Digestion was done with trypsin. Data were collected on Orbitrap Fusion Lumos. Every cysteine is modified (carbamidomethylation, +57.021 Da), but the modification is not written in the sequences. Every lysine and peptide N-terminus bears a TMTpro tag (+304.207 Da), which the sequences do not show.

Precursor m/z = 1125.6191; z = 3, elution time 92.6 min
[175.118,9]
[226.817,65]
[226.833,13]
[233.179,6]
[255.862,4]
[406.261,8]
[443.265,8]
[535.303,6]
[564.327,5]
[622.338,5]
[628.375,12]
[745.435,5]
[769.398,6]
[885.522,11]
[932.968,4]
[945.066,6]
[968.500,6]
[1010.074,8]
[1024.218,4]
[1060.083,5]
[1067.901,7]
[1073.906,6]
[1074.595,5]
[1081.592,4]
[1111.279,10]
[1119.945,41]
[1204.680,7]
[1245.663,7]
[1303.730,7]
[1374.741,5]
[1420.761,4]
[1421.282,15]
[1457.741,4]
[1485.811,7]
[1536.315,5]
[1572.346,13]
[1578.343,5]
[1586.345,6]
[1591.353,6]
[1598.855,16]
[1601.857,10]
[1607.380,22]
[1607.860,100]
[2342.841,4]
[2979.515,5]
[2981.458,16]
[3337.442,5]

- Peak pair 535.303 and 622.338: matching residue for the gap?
  Observed 87.035, residue mass 87.032, matched to serine (S).

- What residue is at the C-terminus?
  Arginine [R].

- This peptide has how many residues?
  It contains 24 residues.

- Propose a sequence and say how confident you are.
  - TESFAQLFEESLKEIETRPGSIVR: 99%

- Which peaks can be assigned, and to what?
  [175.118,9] y1+
[226.817,65] none
[226.833,13] none
[233.179,6] none
[255.862,4] none
[406.261,8] b1+
[443.265,8] y8++
[535.303,6] b2+
[564.327,5] y10++
[622.338,5] b3+
[628.375,12] y6+
[745.435,5] none
[769.398,6] b4+
[885.522,11] y8+
[932.968,4] none
[945.066,6] y14++
[968.500,6] b6+
[1010.074,8] none
[1024.218,4] none
[1060.083,5] b13++
[1067.901,7] none
[1073.906,6] none
[1074.595,5] none
[1081.592,4] b7+
[1111.279,10] none
[1119.945,41] p-NH3+++
[1204.680,7] none
[1245.663,7] b16++
[1303.730,7] y20++
[1374.741,5] none
[1420.761,4] y22++
[1421.282,15] none
[1457.741,4] none
[1485.811,7] none
[1536.315,5] none
[1572.346,13] none
[1578.343,5] none
[1586.345,6] none
[1591.353,6] none
[1598.855,16] none
[1601.857,10] none
[1607.380,22] none
[1607.860,100] none
[2342.841,4] none
[2979.515,5] none
[2981.458,16] none
[3337.442,5] none

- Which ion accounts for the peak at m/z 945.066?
  What appears at m/z 945.066 is y14++, namely the last 14 residues (SLKEIETRPGSIVR), charge 2+.

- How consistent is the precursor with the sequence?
  The error is -0.7 ppm relative to the theoretical m/z of 1125.6199.

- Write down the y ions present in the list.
  y1, y6, y8, y10, y14, y20 and y22.

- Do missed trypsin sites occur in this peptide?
  Number missed: 1, directly after K13.